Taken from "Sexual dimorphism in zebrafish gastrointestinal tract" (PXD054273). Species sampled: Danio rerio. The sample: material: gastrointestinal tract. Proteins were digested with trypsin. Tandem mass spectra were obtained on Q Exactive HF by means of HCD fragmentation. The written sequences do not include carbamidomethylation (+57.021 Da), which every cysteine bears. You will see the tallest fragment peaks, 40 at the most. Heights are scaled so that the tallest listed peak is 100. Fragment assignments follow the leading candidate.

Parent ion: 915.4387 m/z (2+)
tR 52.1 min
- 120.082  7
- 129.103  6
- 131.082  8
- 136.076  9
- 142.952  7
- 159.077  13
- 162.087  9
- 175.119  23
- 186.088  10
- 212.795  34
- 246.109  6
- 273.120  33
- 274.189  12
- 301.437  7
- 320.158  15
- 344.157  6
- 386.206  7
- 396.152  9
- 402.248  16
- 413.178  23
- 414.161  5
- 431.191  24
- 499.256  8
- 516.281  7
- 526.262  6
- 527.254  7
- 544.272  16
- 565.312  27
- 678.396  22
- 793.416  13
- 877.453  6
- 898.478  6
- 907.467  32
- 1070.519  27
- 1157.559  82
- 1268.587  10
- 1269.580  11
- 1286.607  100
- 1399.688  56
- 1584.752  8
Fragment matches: 175.119 y1 +R | 274.189 y2 +V | 402.248 y3 +Q | 565.312 y4 +Y | 678.396 y5 +I | 793.416 y6 +D | 907.467 y7 +N | 1070.519 y8 +Y | 1157.559 y9 +S | 1286.607 y10 +E | 1399.688 y11 +I | 1584.752 y13 +GQ | 159.077 b2 +SA | 246.109 b3 +S | 431.191 b5 +GQ | 544.272 b6 +I | 1268.587 y10-H2O | 1269.580 y10-NH3 | 413.178 b5-H2O | 414.161 b5-NH3 | 526.262 b6-H2O | 527.254 b6-NH3 | 131.082 a2 | 516.281 a6 | 186.088 int GQ | 273.120 int SGQ | 344.157 int ASGQ | 386.206 int SGQI | 136.076 imm. Y
Call: SASGQIESYNDIYQVR (very strong)
PTMs: none
Chemical formula: C78H120N22O29
Calculated mass: 1828.8592 Da
Precursor error: +2.0 ppm
Intensity explained: 84%